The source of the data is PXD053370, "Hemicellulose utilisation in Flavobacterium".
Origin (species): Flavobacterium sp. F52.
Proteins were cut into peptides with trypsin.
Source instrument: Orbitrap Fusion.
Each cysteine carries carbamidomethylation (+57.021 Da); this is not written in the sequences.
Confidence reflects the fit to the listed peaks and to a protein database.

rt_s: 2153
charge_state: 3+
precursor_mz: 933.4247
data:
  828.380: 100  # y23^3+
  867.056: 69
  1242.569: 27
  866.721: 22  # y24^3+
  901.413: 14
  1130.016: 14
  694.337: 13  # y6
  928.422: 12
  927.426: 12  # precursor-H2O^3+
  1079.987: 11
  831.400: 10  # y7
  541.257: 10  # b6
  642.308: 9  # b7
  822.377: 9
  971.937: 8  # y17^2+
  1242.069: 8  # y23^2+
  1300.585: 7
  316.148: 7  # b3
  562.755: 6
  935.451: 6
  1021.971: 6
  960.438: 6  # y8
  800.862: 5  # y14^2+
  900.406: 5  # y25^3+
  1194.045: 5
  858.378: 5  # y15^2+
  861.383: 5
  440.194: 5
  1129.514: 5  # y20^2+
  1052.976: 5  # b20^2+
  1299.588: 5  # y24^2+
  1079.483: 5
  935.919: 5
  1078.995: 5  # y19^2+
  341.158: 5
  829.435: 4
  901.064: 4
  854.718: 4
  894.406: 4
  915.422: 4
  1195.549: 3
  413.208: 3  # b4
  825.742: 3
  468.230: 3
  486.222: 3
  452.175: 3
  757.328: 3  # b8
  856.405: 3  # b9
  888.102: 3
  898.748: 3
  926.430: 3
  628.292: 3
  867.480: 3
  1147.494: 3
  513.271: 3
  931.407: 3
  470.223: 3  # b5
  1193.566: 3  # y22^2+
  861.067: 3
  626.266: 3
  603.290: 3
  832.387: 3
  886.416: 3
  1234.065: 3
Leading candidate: VTDPGATDVNLDGFSSVYEHPEYSAK
Chance of being right: 0.99
Lower-ranked matches: nothing close
Chemical formula: C123H180N30O45; Calculated monoisotopic mass: 2797.2719 Da; Precursor mass error: -7.0 ppm; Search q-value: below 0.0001; Precursor neutral mass: 2797.252 Da